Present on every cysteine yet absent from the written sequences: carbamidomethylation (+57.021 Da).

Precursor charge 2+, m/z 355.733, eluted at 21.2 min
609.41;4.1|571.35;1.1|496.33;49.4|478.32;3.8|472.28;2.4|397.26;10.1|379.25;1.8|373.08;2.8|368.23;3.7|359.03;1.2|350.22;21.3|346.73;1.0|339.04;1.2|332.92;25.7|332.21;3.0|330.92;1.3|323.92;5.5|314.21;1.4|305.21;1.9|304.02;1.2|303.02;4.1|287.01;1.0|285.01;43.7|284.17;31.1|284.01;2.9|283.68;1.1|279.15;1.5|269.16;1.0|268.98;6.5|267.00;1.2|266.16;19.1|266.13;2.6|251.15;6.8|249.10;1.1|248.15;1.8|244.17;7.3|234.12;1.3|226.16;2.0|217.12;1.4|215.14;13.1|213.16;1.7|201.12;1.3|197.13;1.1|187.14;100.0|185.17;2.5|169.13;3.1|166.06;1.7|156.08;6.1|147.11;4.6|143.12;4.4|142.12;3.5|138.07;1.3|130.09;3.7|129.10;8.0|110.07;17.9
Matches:
  TIVIHK [likely, 80%]
  TLVIHK [long shot, 15%]
Observed mass: 709.451 Da
Fragment assignments for the leading candidate: 147.11 y1+; 284.17 y2+; 397.26 y3+; 496.33 y4+; 609.41 y5+; 305.21 y5++; 215.14 b2+; 314.21 b3+; 129.10 y1-H2O+; 130.09 y1-NH3+; 266.16 y2-H2O+; 379.25 y3-H2O+; 478.32 y4-H2O+; 197.13 b2-H2O+; 187.14 a2+; 346.73 prec-H2O++; 185.17 internal IV-CO; 213.16 internal IV; 251.15 internal IH; 350.22 internal VIH; 110.07 imm(H)

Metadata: Derived from Homo sapiens. The digesting enzyme was trypsin. Precursor fragmentation: HCD.